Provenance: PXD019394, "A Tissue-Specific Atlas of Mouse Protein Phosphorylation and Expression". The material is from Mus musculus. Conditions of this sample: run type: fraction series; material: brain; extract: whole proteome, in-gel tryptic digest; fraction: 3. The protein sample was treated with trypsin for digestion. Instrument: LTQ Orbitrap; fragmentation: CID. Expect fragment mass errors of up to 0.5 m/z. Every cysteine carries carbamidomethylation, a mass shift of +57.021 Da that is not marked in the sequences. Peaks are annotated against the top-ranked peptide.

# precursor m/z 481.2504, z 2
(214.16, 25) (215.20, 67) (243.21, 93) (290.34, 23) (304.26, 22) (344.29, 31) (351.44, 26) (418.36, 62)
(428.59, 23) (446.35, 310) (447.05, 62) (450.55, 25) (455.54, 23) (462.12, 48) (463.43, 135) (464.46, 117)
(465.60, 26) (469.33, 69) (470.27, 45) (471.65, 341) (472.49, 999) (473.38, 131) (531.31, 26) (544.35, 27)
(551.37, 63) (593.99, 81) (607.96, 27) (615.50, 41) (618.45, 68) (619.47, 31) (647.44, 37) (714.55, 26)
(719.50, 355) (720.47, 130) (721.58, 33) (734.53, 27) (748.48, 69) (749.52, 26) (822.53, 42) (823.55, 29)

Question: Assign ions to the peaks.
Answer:
y2: 290.34
y3: 418.36
y4: 531.31
y5: 618.45
y6: 719.50
b2: 243.21
b3: 344.29
b5: 544.35
a2: 215.20
precursor-H2O^2: 472.49
y5 iso1: 619.47
y6 iso1: 720.47

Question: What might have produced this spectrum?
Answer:
#1 LETSLQDR (very strong, 98%)